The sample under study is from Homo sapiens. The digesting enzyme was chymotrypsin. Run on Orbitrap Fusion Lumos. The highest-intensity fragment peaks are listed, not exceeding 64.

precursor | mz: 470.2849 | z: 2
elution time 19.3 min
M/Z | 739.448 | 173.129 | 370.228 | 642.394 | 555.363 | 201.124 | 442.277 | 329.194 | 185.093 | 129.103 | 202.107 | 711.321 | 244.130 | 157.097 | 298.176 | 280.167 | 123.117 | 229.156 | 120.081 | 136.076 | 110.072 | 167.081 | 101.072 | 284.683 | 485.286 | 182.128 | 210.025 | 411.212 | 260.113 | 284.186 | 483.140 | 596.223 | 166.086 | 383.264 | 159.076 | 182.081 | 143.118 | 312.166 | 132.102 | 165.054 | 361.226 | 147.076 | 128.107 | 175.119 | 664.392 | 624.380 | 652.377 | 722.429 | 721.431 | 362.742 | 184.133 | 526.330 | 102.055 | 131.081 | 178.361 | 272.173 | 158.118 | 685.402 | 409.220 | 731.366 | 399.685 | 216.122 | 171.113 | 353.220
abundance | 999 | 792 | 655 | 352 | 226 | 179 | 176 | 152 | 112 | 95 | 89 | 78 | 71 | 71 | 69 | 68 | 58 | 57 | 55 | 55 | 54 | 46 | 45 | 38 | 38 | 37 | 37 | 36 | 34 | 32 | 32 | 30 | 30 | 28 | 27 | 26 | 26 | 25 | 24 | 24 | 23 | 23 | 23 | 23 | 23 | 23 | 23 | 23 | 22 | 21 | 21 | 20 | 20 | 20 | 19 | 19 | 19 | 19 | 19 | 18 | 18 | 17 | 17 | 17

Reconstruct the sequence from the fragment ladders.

Taking the precursor at m/z 470.2849 with its charge of 2+, we get a neutral mass of 938.555 Da.

From a start of water plus a proton (19.018), the y ions read from the C-terminal end:
y1 175.119: +156.101 = R
y2 272.173: +97.054 = P
y3 329.194: +57.021 = G
y4 442.277: +113.083 = L/I
y5 555.363: +113.086 = L/I
y6 642.394: +87.031 = S
y7 739.448: +97.054 = P
Step from the final y ion to the whole peptide (MH+): 200.11 = a gap consistent with L/I + S, or T + V

Reading from the N-terminal end, the b series starts at a proton (1.007):
b2 201.124: +200.117 = a gap consistent with L/I + S, or T + V
b3 298.176: +97.052 = P

What the steps support is [200.117]PSLLGPR; they leave the rest open. Mass does not tell L from I, so L stands for either.

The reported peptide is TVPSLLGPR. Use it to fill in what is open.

The gap of 200.117 is TV, calculated 200.116.
Calculated mass 938.555 Da; observed 938.555 Da.

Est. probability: 99%
Fragment matches: 143.118 = internal-LG-CO | 157.097 = internal-PS-CO | 167.081 = internal-PS-H2O | 171.113 = internal-LG | 173.129 = a2 | 175.119 = y1 | 185.093 = internal-PS | 201.124 = b2 | 272.173 = y2 | 280.167 = b3-H2O | 298.176 = b3 | 312.166 = y3-NH3 | 329.194 = y3 | 361.226 = y7-H2O^2 | 370.228 = y7^2 | 442.277 = y4 | 555.363 = y5 | 624.380 = y6-H2O | 642.394 = y6 | 721.431 = y7-H2O | 739.448 = y7